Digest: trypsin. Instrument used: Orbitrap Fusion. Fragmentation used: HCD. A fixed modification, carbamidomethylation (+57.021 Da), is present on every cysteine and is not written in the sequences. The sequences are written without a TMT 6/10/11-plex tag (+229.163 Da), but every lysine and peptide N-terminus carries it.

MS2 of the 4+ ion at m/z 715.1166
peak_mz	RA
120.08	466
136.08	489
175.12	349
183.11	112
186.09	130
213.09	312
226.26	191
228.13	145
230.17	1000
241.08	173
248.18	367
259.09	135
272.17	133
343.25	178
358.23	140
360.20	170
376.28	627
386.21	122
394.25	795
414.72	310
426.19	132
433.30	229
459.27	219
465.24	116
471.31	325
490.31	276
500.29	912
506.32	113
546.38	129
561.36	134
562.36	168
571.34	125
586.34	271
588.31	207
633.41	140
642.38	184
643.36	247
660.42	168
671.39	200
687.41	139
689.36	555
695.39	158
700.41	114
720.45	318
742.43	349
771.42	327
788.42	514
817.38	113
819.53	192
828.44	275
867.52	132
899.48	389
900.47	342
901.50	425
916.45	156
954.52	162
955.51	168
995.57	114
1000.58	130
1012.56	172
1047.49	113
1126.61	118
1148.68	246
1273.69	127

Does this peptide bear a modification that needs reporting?
Yes. The peptide carries the following: deamidation on N4.

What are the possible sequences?
GALN[Deamidated]GQGALNSQEEEEVIVTEVGQR 99%

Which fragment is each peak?
175.12 y_1; 230.17 whole tag; 358.23 b_2; 360.20 y_3; 459.27 y_4; 471.31 b_3; 586.34 b_4; 588.31 y_5; 643.36 b_5; 689.36 y_6; 771.42 b_6; 788.42 y_7; 828.44 b_7; 899.48 b_8; 901.50 y_8; 1000.58 y_9; 1012.56 b_9; 1126.61 b_10